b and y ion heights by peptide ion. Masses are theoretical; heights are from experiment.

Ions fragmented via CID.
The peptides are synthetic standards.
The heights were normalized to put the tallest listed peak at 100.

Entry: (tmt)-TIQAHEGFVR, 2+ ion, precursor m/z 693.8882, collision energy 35
274.187; 3% y2
304.164; 3% y5(2+)
331.218; 23% b1
372.693; 2% y6(2+)
390.732; 6% b5(2+)
421.256; 2% y3
444.302; 24% b2
455.253; 14% b6(2+)
478.277; 100% y4
483.764; 29% b7(2+)
528.783; 5% y9(2+)
557.298; 51% b8(2+)
572.361; 33% b3
607.320; 47% y5
643.398; 31% b4
744.379; 21% y6
780.457; 23% b5
815.416; 26% y7
909.499; 71% b6
943.474; 35% y8
966.521; 5% b7
1056.558; 33% y9
1113.589; 9% b8
1212.657; 26% b9

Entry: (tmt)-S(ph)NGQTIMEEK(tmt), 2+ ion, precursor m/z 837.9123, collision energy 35
376.276; 76% y1
397.169; 16% b1
439.746; 2% y5(2+)
490.270; 3% y6(2+)
505.318; 45% y2
511.211; 5% b2
554.299; 3% y7(2+)
568.233; 10% b3
582.810; 6% y8(2+)
634.361; 42% y3
639.832; 4% y9(2+)
696.292; 32% b4
765.401; 100% y4
878.485; 39% y5
910.423; 7% b6
979.533; 43% y6
1041.464; 22% b7
1107.592; 7% y7
1164.613; 18% y8
1170.506; 21% b8
1278.656; 37% y9
1299.549; 21% b9

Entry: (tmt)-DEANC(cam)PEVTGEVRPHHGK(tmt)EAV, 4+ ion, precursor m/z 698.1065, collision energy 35
345.197; 3% b1
435.256; 5% y6(2+)
453.600; 1% y10(3+)
474.240; 5% b2
515.621; 2% y12(3+)
545.277; 7% b3
549.304; 5% y13(3+)
552.312; 2% y8(2+)
582.327; 8% y14(3+)
625.341; 2% y15(3+)
630.362; 3% y9(2+)
640.974; 2% b15(3+)
657.692; 45% y16(3+)
659.320; 23% b4
675.424; 4% y4
679.896; 11% y10(2+)
686.660; 3% b16(3+)
705.667; 2% b17(3+)
711.035; 5% y17(3+)
732.445; 5% y5
744.418; 7% y11(2+)
772.928; 61% y12(2+)
815.743; 3% y20(3+)
819.350; 40% b5
823.452; 100% y13(2+)
824.753; 20% b18(3+)
843.901; 2% b13(2+)
869.504; 1% y6
872.986; 45% y14(2+)
892.428; 1% b14(2+)
937.508; 12% y15(2+)
960.957; 12% b15(2+)
986.034; 39% y16(2+)
1045.446; 11% b7
1144.514; 2% b8

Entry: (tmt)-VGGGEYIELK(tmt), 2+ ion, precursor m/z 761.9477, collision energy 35
329.239; 30% b1
376.276; 73% y1
386.260; 14% b2
443.282; 13% b3
489.360; 74% y2
500.303; 8% b4
618.402; 47% y3
629.346; 49% b5
731.486; 30% y4
792.409; 40% b6
894.550; 49% y5
905.493; 39% b7
1023.592; 8% y6
1034.536; 98% b8
1080.614; 15% y7
1137.635; 18% y8
1147.620; 65% b9
1194.657; 100% y9

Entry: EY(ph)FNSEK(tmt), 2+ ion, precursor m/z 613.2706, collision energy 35
373.080; 10% b2
376.276; 100% y1
427.234; 4% y5(2+)
505.318; 52% y2
520.148; 6% b3
548.749; 2% y6(2+)
592.350; 62% y3
634.191; 5% b4
706.393; 30% y4
721.223; 4% b5
850.266; 6% b6
853.462; 31% y5

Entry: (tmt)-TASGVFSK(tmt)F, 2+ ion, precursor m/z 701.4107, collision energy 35
331.218; 25% b1
402.255; 25% b2
428.760; 1% y5(2+)
489.287; 20% b3
523.344; 17% y2
536.305; 3% y8(2+)
546.308; 26% b4
610.376; 46% y3
618.871; 100% b8(2+)
645.377; 42% b5
757.445; 61% y4
792.445; 26% b6
856.513; 13% y5
879.477; 13% b7
913.534; 38% y6
1000.567; 44% y7
1071.604; 50% y8

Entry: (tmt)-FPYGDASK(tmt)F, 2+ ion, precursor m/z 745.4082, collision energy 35
377.239; 40% b1
398.724; 1% y5(2+)
474.291; 2% b2
523.344; 4% y2
557.293; 6% y8(2+)
610.376; 7% y3
637.355; 5% b3
662.869; 25% b8(2+)
681.413; 52% y4
694.376; 3% b4
796.440; 3% y5
809.403; 39% b5
853.462; 11% y6
880.440; 2% b6
967.472; 3% b7
1016.525; 4% y7
1113.578; 100% y8

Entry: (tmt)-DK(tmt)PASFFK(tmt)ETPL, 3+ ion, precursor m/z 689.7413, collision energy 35
229.155; 12% y2
345.197; 25% b1
351.731; 12% b2(2+)
435.776; 12% b4(2+)
479.292; 12% b5(2+)
552.826; 25% b6(2+)
599.339; 71% y8(2+)
626.361; 17% b7(2+)
702.455; 4% b2
804.990; 25% b8(2+)
816.503; 12% y5
862.013; 58% y11(2+)
869.511; 38% b9(2+)
870.545; 12% b4
920.035; 100% b10(2+)
957.577; 54% b5
963.571; 8% y6
1110.640; 4% y7
1365.762; 4% y10

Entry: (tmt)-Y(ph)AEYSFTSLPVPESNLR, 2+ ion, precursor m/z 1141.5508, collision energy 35
402.246; 2% y3
473.200; 8% b1
489.278; 14% y4
512.793; 2% y9(2+)
544.237; 4% b2
618.321; 3% y5
673.280; 16% b3
680.367; 2% y12(2+)
715.373; 65% y6
814.442; 7% y7
836.343; 11% b4
869.936; 2% y15(2+)
905.455; 14% y16(2+)
911.495; 100% y8
923.375; 5% b5
1024.579; 24% y9
1070.443; 14% b6
1111.611; 27% y10
1171.491; 6% b7
1212.658; 14% y11
1258.523; 3% b8
1359.727; 10% y12
1371.607; 10% b9
1446.759; 10% y13
1567.728; 38% b11
1609.822; 11% y14
1738.865; 4% y15
1793.824; 5% b13
1809.902; 5% y16
1994.899; 1% b15

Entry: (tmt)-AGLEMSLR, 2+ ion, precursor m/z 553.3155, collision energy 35
175.119; 18% y1
288.203; 4% y2
301.207; 12% b1
358.229; 15% b2
375.235; 4% y3
471.313; 2% b3
506.276; 86% y4
600.355; 100% b4
635.318; 9% y5
731.396; 32% b5
748.402; 6% y6
805.424; 30% y7
818.428; 51% b6
931.512; 30% b7

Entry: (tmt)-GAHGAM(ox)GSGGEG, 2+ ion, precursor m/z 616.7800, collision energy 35
358.229; 2% b2
385.694; 4% b6(2+)
406.157; 4% y5
414.205; 5% b7(2+)
457.721; 8% b8(2+)
463.178; 5% y6
486.232; 8% b9(2+)
495.288; 19% b3
514.743; 27% b10(2+)
552.309; 9% b4
579.264; 100% b11(2+)
610.214; 1% y7
623.346; 6% b5
738.272; 5% y9
770.382; 11% b6
827.403; 4% b7
875.331; 2% y10
914.435; 2% b8
1028.478; 1% b10

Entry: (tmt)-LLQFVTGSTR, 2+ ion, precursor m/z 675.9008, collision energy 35
276.167; 3% y2
310.672; 2% y6(2+)
343.254; 53% b1
363.199; 2% y3
420.220; 9% y4
456.338; 36% b2
504.777; 2% y9(2+)
521.268; 21% y5
584.397; 46% b3
620.336; 22% y6
731.465; 46% b4
767.405; 43% y7
830.534; 55% b5
895.463; 60% y8
931.581; 27% b6
988.603; 15% b7
1008.547; 100% y9
1075.635; 15% b8
1176.683; 12% b9